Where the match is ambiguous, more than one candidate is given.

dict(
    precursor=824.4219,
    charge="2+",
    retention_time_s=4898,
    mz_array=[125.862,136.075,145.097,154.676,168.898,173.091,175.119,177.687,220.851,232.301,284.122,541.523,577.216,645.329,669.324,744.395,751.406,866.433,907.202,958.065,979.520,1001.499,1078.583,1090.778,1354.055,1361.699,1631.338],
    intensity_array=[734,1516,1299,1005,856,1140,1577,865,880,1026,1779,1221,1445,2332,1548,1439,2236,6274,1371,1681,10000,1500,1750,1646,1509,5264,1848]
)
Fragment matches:
175.119	y1
751.406	y6
866.433	y7
979.520	y8
1078.583	y9
1361.699	y12
173.091	b2
669.324	b7
145.097	a2
284.122	int. PDA
Match: TANPDAVIDSFTQLR [99%]
Modified residues: none; Monoisotopic mass: 1646.8264 Da; Precursor mass error: +1.7 ppm; Explained intensity: 59%; Cleavages seen: 7 of 14; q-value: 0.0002; Protein match: Phosphoglycolate phosphatase (THSYN_22140, A0A2K8UCT3); Taxon: Candidatus Thiodictyon; Measured neutral mass: 1646.829 Da

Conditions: Biological source: Candidatus Thiodictyon syntrophicum str. Cad16. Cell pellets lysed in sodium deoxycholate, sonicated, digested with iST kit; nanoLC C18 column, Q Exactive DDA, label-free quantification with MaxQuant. Sample details: strain: Cad16T; genome: GCA_002813775.1; material: cells from in situ dialysis bag culture; medium: autotrophic Pfennig's medium II; setting: Lake Cadagno chemocline, in situ. Proteolysis: trypsin. Mass spectrometer Q Exactive, fragmentation HCD.